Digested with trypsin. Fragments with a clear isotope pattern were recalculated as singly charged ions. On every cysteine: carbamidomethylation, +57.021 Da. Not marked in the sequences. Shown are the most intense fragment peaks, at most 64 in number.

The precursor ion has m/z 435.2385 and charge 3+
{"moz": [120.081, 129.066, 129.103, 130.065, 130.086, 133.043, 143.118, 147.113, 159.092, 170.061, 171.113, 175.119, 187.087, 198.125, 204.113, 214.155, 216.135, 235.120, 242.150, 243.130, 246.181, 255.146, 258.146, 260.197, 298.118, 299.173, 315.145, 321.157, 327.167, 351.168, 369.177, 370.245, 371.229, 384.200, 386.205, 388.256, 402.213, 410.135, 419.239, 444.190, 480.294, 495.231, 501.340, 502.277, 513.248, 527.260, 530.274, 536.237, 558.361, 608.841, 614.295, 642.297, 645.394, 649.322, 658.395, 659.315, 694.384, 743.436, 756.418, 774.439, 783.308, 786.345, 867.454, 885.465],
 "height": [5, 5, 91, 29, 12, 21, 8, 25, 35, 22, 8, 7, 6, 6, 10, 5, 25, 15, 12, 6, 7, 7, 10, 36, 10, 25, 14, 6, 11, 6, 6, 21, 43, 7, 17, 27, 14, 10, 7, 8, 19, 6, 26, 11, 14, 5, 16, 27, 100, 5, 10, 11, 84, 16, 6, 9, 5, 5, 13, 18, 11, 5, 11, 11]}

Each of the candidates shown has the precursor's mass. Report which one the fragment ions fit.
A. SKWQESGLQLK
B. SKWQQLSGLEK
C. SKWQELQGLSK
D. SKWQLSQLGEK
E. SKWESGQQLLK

A - SKWQESGLQLK. Count the b and y ions that match: 12 for A, 7 for B, 8 for C, 6 for D and 6 for E.

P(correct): 0.99
Explained peaks: 129.103 y1-H2O+; 130.086 y1-NH3+; 143.118 int GL-CO; 147.113 y1+; 159.092 imm(W); 171.113 int GL; 198.125 b2-H2O+; 214.155 int LQ-CO; 216.135 b2+; 242.150 int LQ; 258.146 int SGL; 260.197 y2+; 299.173 int GLQ; 315.145 int WQ; 321.157 b5-H2O++; 370.245 y3-H2O+; 371.229 y3-NH3+; 384.200 b3-H2O+; 386.205 int SGLQ; 388.256 y3+; 402.213 b3+; 444.190 int WQE; 501.340 y4+; 502.277 a4+; 513.248 b4-NH3+; 530.274 b4+; 558.361 y5+; 608.841 y10++; 645.394 y6+; 659.315 b5+; 774.439 y7+; 786.345 b7-NH3+; 885.465 y8-NH3+